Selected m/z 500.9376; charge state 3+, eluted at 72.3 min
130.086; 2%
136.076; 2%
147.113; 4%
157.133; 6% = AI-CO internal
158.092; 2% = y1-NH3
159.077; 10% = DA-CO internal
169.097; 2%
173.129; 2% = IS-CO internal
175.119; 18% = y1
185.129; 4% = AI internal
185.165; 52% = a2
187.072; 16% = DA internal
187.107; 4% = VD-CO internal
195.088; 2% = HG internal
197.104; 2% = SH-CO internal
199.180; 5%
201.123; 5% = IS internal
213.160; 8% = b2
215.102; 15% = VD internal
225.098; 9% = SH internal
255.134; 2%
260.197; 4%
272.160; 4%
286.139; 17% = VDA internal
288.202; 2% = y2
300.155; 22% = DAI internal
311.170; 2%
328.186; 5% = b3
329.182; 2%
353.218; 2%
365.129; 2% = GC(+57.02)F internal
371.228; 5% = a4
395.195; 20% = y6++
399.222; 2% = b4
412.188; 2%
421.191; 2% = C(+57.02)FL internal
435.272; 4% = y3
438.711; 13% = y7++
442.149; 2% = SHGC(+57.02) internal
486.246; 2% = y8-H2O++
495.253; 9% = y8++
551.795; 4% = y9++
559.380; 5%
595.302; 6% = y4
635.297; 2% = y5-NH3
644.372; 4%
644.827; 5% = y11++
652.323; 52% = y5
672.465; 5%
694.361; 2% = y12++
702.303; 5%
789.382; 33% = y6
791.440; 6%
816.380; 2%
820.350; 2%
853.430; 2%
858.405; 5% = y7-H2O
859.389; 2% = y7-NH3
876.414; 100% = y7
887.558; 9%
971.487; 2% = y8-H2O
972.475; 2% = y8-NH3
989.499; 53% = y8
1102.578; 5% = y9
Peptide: IVDAIISHGC(+57.02)FLR (very high, 99%)
PTMs: carbamidomethylation on C10
Intensity explained: 88%
Cleavages seen: 12 of 12
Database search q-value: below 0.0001

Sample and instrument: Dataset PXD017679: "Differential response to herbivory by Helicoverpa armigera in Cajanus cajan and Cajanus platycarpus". The biological material was derived from Cajanus cajan. Sample conditions: material: leaf. Digestion: trypsin. What were the spectra measured on? Q Exactive HF.